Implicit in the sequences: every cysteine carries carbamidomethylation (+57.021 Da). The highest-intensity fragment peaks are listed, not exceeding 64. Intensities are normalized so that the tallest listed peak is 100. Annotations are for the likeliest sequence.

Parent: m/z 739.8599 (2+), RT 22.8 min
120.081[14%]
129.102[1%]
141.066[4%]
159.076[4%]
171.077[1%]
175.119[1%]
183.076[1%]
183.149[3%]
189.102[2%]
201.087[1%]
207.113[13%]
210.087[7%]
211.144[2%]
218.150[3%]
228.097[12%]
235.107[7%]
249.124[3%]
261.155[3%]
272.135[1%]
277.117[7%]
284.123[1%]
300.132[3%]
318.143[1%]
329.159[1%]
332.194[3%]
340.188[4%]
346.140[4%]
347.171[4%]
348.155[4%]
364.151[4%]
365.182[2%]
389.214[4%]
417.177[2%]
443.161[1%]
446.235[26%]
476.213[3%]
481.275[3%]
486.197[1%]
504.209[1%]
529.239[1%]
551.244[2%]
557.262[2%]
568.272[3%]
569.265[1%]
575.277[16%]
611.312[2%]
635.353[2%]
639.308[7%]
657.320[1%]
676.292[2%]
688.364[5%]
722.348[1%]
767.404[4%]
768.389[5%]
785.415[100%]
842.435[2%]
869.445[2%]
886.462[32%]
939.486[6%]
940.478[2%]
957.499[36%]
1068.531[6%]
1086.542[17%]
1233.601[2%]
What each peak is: y2+ +AK = 218.150, y3+ +N = 332.194, y4+ +G = 389.214, y5+ +G = 446.235, y6+ +E = 575.277, y7+ +L = 688.364, y8+ +P = 785.415, y9+ +T = 886.462, y10+ +A = 957.499, y11+ +E = 1086.542, y12+ +F = 1233.601, b2+ +GT = 159.076, y1-H2O+ = 129.102, y6-H2O+ = 557.262, y8-H2O+ = 767.404, y8-NH3+ = 768.389, y10-H2O+ = 939.486, y10-NH3+ = 940.478, y11-H2O+ = 1068.531, b2-H2O+ = 141.066, b3-H2O+ = 228.097, b5-H2O+ = 504.209, b7-H2O+ = 676.292, internal EA-H2O = 183.076, internal PL-CO = 183.149, internal EA = 201.087, internal SF-CO = 207.113, internal PL = 211.144, internal SF = 235.107, internal FE-CO = 249.124, internal FE = 277.117, internal GGNA = 300.132, internal PLE = 340.188, internal SFE-H2O = 346.140, internal FEA = 348.155, internal SFE = 364.151, internal PLEGGN = 568.272, immonium F = 120.081
Putative peptide: GTSFEATPLEGGNAK
Estimated probability: 99%
Other candidates: nothing close
PTMs: none
Molecular formula: C63H99N17O24
Precursor mass error: +0.2 ppm
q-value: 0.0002
Taxon: Apis mellifera
Precursor neutral mass: 1477.705 Da

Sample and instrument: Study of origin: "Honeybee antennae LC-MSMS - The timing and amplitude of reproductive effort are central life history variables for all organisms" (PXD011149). The sample was sourced from Apis mellifera. Protein cleavage by trypsin. The peptides were measured on Q Exactive.